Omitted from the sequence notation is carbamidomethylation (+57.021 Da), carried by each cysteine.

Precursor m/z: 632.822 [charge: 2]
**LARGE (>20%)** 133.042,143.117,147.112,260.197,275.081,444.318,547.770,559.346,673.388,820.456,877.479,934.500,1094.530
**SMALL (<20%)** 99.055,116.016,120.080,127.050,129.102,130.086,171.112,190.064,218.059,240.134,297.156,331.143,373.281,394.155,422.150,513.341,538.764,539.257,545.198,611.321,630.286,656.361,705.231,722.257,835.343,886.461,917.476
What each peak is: {"147.11": "y1", "260.20": "y2", "373.28": "y3", "444.32": "y4", "559.35": "y5", "673.39": "y6", "820.46": "y7", "877.48": "y8", "934.50": "y9", "1094.53": "y10", "547.77": "y10++", "171.11": "b2", "331.14": "b3", "129.10": "y1-H2O", "130.09": "y1-NH3", "656.36": "y6-NH3", "917.48": "y9-NH3", "539.26": "y10-NH3++", "143.12": "a2", "190.06": "int. CG-CO", "218.06": "int. CG", "275.08": "int. CGG", "422.15": "int. CGGF", "120.08": "immonium F", "133.04": "immonium C(cam)"}
Candidate peptides:
1. GLCGGFNN(+0.98)AILK - very strong, 98%
Elemental formula: C55H89N15O17S; Intensity explained: 88%; Cleavages seen: 10 of 11; Observed mass: 1263.629 Da; Order not fixed by the main ion series: G1-L2

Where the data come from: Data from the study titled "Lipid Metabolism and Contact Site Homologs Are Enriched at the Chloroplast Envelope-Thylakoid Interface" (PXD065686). Sample origin: Lathyrus oleraceus. The sample: material: chloroplast membrane fraction; extract: sucrose gradient membrane fraction, in-gel tryptic digest. Digestion was done with trypsin. The spectra were recorded on Orbitrap Eclipse.